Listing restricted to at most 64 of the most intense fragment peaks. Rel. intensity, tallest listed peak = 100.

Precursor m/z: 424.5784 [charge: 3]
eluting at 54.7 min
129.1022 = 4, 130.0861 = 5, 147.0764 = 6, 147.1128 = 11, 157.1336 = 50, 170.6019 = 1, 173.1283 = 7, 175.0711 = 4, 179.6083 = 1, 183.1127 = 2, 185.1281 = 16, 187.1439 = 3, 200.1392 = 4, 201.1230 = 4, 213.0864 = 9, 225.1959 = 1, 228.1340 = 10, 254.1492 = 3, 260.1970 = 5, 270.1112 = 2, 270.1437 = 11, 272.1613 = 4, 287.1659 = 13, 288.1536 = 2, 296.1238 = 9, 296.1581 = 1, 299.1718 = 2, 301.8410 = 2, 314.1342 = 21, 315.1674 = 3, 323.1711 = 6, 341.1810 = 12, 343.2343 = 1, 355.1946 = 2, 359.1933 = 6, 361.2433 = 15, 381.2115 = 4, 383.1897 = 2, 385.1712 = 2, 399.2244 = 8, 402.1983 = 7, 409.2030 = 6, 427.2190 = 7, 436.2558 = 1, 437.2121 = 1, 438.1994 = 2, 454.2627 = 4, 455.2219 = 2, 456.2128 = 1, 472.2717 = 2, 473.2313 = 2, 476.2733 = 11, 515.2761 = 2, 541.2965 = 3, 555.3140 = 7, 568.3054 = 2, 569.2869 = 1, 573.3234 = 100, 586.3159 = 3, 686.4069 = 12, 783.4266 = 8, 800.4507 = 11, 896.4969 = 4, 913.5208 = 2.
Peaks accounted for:
m/z 147.1128: y(1)
m/z 260.1970: y(2)
m/z 361.2433: y(3)
m/z 476.2733: y(4)
m/z 573.3234: y(5)
m/z 287.1659: y(5)++
m/z 686.4069: y(6)
m/z 800.4507: y(7)
m/z 185.1281: b(2)
m/z 272.1613: b(3)
m/z 359.1933: b(4)
m/z 472.2717: b(5)
m/z 586.3159: b(6)
m/z 129.1022: y(1)-H2O
m/z 130.0861: y(1)-NH3
m/z 343.2343: y(3)-H2O
m/z 555.3140: y(5)-H2O
m/z 783.4266: y(7)-NH3
m/z 896.4969: y(8)-NH3
m/z 254.1492: b(3)-H2O
m/z 341.1810: b(4)-H2O
m/z 454.2627: b(5)-H2O
m/z 568.3054: b(6)-H2O
m/z 569.2869: b(6)-NH3
m/z 157.1336: a(2)
m/z 147.0764: internal SS-CO
m/z 173.1283: internal IS-CO
m/z 175.0711: internal SS
m/z 183.1127: internal IS-H2O
m/z 200.1392: internal LN-CO
m/z 201.1230: internal IS
m/z 213.0864: internal PD
m/z 228.1340: internal LN
m/z 270.1437: internal ISS-H2O
m/z 288.1536: internal ISS
m/z 296.1238: internal PDT-H2O
m/z 314.1342: internal PDT
m/z 315.1674: internal SLN
m/z 402.1983: internal SSLN
m/z 427.2190: internal LPDT
Putative peptide: AISSLNLPDTIK (99%)
Mods: none
Molecular formula: C56H98N14O19
Monoisotopic mass: 1270.7133 Da
Protein match: DCG1 protein (SMACR_06924, A0A8S8ZVU8)
Taxon: Sordaria macrospora
Precursor neutral mass: 1270.713 Da

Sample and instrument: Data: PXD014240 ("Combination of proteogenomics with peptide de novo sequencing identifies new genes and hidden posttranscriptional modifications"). Sample source (organism): Sordaria macrospora. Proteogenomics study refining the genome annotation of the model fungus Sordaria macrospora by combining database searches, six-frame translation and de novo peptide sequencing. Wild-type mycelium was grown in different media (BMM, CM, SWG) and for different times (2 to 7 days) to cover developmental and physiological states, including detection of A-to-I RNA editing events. The digest was prepared with trypsin.